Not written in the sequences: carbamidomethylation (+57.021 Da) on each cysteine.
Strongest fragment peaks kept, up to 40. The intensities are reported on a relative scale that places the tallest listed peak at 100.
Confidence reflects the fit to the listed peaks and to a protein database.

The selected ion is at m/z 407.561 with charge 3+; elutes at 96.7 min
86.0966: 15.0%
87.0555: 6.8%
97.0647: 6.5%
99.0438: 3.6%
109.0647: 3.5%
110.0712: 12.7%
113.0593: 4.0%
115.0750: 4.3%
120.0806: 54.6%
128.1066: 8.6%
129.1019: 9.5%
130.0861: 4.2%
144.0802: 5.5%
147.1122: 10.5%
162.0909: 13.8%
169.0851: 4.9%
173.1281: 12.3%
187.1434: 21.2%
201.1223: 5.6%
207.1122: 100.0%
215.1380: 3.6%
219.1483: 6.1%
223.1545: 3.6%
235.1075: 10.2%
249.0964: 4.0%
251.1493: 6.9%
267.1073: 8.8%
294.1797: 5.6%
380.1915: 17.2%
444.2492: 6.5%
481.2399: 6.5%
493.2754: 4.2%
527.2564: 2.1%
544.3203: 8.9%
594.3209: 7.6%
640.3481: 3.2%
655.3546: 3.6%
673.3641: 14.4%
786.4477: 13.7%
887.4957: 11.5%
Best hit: SFVTLEHLFK, probability 99%
PTMs: none | Elemental formula: C59H89N13O15 | Calculated mass: 1219.6601 Da | Explained intensity: 83% | Cleavages seen: 7 of 9 | Organism: Mytilus edulis | Neutral mass: 1219.661 Da | Order not fixed by the main ion series: S1-F2, H7-L8
Explained peaks: 207.1122 a2, 120.0806 imm. F, 187.1434 int. TL-28, 380.1915 int. LEH, 86.0966 imm. L/I, 673.3641 y5, 786.4477 y6, 110.0712 imm. H, 173.1281 int. VT-28, 887.4957 y7, 147.1122 y1, 235.1075 b2, 129.1019 y1-18, 544.3203 y4, 267.1073 int. EH, 251.1493 int. HL, 444.2492 y7^2, 481.2399 int. TLEH, 294.1797 y2, 201.1223 int. VT, 130.0861 y1-17, 493.2754 int. LEHL, 249.0964 int. EH-18, 215.1380 int. TL, 655.3546 y5-18, 223.1545 int. HL-28, 527.2564 int. EHLF

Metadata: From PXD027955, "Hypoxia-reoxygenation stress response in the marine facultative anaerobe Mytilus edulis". The sample material stems from Mytilus edulis. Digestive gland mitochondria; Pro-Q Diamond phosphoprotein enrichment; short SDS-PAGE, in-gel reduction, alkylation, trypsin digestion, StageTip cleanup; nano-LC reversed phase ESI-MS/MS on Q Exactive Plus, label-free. Digestion: trypsin.